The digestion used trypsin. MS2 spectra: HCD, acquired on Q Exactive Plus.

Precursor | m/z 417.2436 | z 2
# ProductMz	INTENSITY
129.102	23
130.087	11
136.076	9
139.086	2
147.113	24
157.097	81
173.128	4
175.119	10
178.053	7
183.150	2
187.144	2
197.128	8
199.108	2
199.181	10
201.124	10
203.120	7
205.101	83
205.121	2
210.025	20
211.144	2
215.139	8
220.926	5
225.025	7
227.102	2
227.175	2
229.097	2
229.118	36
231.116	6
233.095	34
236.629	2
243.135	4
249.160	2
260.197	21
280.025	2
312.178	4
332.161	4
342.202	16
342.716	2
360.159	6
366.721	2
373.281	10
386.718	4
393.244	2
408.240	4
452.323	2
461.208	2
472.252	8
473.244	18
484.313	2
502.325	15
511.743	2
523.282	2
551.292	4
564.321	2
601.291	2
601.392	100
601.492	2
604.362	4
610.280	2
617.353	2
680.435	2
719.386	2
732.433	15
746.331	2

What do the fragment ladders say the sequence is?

The neutral mass calculated from the precursor m/z 417.2436 and charge 2+ is 832.473 Da.

The y series is read from the C-terminus and starts from water plus a proton (19.018):
y1 147.113: +128.095 = K
y2 260.197: +113.084 = L/I
y3 373.281: +113.084 = L/I
y4 502.325: +129.044 = E
y5 601.392: +99.067 = V
y6 732.433: +131.041 = M
Intact peptide (MH+) less the final y ion: 101.05 = T

Stepping through the b ions from the N-terminus, beginning from a proton (1.007):
b2 233.095: +232.088 = tentatively M + T, order unknown
b3 332.161: +99.066 = V
b4 461.208: +129.047 = E
Difference between MH+ less water and the last b ion: 354.26 = a gap, left open

It matches TMVEILK, which is 832.473 Da by calculation. The masses do not tell L from I, so that choice is not read from the ladders.

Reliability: almost certain
Peaks accounted for:
- 129.102: y1-H2O
- 130.087: y1-NH3
- 147.113: y1
- 199.181: IL-CO internal
- 201.124: VE-CO internal
- 203.120: MV-CO internal
- 205.101: a2
- 215.139: EI-CO internal
- 227.175: IL internal
- 229.118: VE internal
- 231.116: MV internal
- 233.095: b2
- 243.135: EI internal
- 260.197: y2
- 332.161: b3
- 342.202: VEI internal
- 360.159: MVE internal
- 366.721: y6^2
- 373.281: y3
- 408.240: precursor-H2O^2
- 461.208: b4
- 473.244: MVEI internal
- 484.313: y4-H2O
- 502.325: y4
- 601.392: y5
- 732.433: y6